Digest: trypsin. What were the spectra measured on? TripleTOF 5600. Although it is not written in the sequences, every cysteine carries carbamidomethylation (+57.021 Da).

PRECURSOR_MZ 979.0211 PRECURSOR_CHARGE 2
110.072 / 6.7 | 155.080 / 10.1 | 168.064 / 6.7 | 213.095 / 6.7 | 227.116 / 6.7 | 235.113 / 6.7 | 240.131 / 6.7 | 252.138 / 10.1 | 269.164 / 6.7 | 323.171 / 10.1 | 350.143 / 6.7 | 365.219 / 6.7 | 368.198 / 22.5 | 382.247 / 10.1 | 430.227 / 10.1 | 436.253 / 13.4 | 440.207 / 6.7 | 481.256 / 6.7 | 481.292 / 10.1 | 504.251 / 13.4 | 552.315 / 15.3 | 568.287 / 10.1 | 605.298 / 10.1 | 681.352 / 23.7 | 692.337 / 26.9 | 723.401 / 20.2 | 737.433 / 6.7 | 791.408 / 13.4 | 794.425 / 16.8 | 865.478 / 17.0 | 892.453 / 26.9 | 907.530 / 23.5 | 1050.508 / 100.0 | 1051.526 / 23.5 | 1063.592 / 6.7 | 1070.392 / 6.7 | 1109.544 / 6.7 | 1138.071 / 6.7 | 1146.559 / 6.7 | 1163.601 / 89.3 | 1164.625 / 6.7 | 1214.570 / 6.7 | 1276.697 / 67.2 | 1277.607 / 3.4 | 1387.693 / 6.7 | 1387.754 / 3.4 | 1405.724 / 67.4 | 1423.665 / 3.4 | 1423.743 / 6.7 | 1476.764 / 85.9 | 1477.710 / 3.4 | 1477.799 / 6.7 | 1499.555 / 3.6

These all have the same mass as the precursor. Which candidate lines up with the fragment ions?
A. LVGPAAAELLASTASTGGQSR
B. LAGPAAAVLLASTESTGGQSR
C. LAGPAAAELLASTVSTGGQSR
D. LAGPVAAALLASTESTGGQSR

Answer: C (LAGPAAAELLASTVSTGGQSR).

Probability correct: 0.99
Ion assignments: int(GP) = 155.080 | y5 = 504.251 | b7 = 552.315 | y6 = 605.298 | b8 = 681.352 | y7 = 692.337 | y8 = 791.408 | y9 = 892.453 | b10 = 907.530 | y11 = 1050.508 | y12-17 = 1146.559 | y12 = 1163.601 | y13 = 1276.697 | y14-18 = 1387.693 | y14 = 1405.724 | y15 = 1476.764